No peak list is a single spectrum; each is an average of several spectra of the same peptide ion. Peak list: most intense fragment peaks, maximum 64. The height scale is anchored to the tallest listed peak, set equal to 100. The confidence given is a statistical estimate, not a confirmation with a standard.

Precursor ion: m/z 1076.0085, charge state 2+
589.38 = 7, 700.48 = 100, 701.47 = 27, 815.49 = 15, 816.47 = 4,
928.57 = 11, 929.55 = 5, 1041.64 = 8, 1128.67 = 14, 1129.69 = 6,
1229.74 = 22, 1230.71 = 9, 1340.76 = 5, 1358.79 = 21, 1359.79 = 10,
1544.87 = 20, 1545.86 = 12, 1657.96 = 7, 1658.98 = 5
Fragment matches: 700.48 y(6), 815.49 y(7) +D, 928.57 y(8) +L, 1041.64 y(9) +L, 1128.67 y(10) +S, 1229.74 y(11) +T, 1358.79 y(12) +E, 1544.87 y(13) +W, 1657.96 y(14) +L, 1340.76 y(12)-H2O, 589.38 b(6)-H2O, 701.47 y(6) 13C, 816.47 y(7) 13C, 929.55 y(8) 13C, 1129.69 y(10) 13C, 1230.71 y(11) 13C, 1359.79 y(12) 13C, 1545.86 y(13) 13C, 1658.98 y(14) 13C
Call: GM[+15.9949]TGMLWETSLLDPEEGIR
Probability: 0.60
Runners-up: GMTGM[+15.9949]LWETSLLDPEEGIR (confidence 0.35)

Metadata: Sample: Zea mays. For these spectra the fragmentation method was HCD. Fragments were measured at unit resolution, so match them within 0.5 m/z.